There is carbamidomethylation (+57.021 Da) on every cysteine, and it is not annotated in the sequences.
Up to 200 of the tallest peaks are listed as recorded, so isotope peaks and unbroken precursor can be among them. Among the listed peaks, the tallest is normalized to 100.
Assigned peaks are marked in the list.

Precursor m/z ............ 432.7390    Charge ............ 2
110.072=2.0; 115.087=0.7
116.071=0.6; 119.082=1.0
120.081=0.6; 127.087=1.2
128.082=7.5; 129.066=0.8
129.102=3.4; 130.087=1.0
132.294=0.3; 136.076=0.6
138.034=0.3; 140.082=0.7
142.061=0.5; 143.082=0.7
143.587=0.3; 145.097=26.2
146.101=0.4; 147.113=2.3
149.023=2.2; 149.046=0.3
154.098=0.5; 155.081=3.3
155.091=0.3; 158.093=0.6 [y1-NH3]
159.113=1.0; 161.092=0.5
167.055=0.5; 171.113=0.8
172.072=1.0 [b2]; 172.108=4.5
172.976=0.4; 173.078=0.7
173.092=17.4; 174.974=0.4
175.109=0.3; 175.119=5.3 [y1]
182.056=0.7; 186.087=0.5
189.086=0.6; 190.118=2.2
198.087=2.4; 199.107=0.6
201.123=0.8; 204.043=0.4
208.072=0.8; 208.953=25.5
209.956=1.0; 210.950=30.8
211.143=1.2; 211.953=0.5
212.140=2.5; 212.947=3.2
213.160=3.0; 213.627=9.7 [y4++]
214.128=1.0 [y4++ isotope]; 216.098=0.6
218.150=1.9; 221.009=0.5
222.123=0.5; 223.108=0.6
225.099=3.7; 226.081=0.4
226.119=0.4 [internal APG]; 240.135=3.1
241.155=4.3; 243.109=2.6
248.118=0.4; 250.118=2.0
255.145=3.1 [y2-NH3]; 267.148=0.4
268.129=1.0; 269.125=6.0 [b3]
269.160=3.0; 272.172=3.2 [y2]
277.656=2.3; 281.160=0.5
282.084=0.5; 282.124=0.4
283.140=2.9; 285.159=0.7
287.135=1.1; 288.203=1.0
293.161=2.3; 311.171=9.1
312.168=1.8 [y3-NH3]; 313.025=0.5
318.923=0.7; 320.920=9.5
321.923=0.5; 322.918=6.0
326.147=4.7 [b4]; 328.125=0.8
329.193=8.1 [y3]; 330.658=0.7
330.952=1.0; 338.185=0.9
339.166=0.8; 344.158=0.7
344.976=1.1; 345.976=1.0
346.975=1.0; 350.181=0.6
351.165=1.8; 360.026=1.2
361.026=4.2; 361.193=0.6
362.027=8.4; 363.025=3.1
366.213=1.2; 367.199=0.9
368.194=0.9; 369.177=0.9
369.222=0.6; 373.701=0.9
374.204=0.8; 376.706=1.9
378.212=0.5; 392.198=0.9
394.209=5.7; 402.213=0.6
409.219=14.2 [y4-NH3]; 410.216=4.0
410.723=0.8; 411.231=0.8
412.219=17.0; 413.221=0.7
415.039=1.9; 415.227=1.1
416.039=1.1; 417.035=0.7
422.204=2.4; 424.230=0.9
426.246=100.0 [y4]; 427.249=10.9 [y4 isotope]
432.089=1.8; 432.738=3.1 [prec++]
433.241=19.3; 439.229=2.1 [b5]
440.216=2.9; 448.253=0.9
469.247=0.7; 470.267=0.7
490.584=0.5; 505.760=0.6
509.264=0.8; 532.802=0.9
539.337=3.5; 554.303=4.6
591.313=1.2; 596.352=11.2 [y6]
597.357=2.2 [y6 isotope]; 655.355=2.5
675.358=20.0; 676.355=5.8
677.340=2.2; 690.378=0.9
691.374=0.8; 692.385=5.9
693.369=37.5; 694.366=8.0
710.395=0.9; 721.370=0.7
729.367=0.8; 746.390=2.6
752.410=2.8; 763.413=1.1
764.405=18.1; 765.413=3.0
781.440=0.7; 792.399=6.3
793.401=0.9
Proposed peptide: [Carbamyl]-GAPGLPGPR
Match probability: 98%
PTMs: carbamylation on the N-terminus
Precursor mass error: +2.4 ppm
Protein's organism: Homo sapiens
Residues the ladder does not order: G1-A2

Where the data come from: The biological source of the sample is Homo sapiens. Peptide fragmentation: HCD.